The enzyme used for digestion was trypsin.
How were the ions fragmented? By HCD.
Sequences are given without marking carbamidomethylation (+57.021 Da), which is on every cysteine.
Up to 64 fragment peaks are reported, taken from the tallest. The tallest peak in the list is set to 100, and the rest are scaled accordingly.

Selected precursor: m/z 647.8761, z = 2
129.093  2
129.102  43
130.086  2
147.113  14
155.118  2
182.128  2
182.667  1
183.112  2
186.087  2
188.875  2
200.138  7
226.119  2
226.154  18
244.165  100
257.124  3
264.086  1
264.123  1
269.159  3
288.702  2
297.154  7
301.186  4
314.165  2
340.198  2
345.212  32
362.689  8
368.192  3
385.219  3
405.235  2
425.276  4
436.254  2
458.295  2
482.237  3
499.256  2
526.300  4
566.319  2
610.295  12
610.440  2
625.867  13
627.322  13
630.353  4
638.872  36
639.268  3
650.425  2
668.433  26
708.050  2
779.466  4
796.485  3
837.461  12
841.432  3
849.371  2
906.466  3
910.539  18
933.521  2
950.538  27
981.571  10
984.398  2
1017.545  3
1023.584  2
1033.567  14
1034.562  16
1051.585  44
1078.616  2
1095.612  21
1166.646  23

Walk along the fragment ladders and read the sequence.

The neutral mass calculated from the precursor m/z 647.8761 and charge 2+ is 1293.738 Da.

y series | from C-terminus | start H2O + H+ (19.018):
y1 147.113: +128.095 = K
y2 244.165: +97.052 = P
y3 345.212: +101.047 = T
y4 458.295: +113.083 = L/I
y6 668.433: +210.138 = a gap (could be L/I + P, in either order)
y7 796.485: +128.052 = Q
y8 910.539: +114.054 = N
y9 981.571: +71.032 = A
y10 1095.612: +114.041 = N
y11 1166.646: +71.034 = A
Last y ion to MH+: 128.10 = K

Stepping through the b ions from the N-terminus, beginning from a proton (1.007):
b2 200.138: +199.131 = a gap (could be A + K, in either order)
b4 385.219: +185.081 = a gap (could be A + N, or G + Q, in either order)
b5 499.256: +114.037 = N
b6 627.322: +128.066 = Q
b8 837.461: +210.139 = a gap (could be L/I + P, in either order)
b9 950.538: +113.077 = L/I
b10 1051.585: +101.047 = T
The last b ion falls 225.15 short of MH+ minus water, which corresponds to a gap (could be K + P, in either order)

That gives KANANQ[gap 210.139]LTPK; these steps do not settle the rest. Read L as L or I.

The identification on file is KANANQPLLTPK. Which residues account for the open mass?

Gap 210.139 -> PL (210.137)
Total: 1293.740 Da calculated, 1293.738 Da from the precursor.

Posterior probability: 99%
Peak identities: 129.102 is y1-H2O, 130.086 is y1-NH3, 147.113 is y1, 182.128 is b2-H2O, 183.112 is b2-NH3, 186.087 is internal AN, 200.138 is b2, 226.119 is internal QP, 226.154 is y2-H2O, 244.165 is y2, 257.124 is internal ANA, 297.154 is b3-NH3, 314.165 is b6++, 345.212 is y3, 362.689 is b7++, 368.192 is b4-NH3, 385.219 is b4, 425.276 is internal PLLT, 458.295 is y4, 482.237 is b5-NH3, 499.256 is b5, 526.300 is b10++, 610.295 is b6-NH3, 627.322 is b6, 638.872 is precursor-H2O++, 650.425 is y6-H2O, 668.433 is y6, 779.466 is y7-NH3, 796.485 is y7, 837.461 is b8, 910.539 is y8, 933.521 is b9-NH3, 950.538 is b9, 981.571 is y9, 1033.567 is b10-H2O, 1034.562 is b10-NH3, 1051.585 is b10, 1095.612 is y10, 1166.646 is y11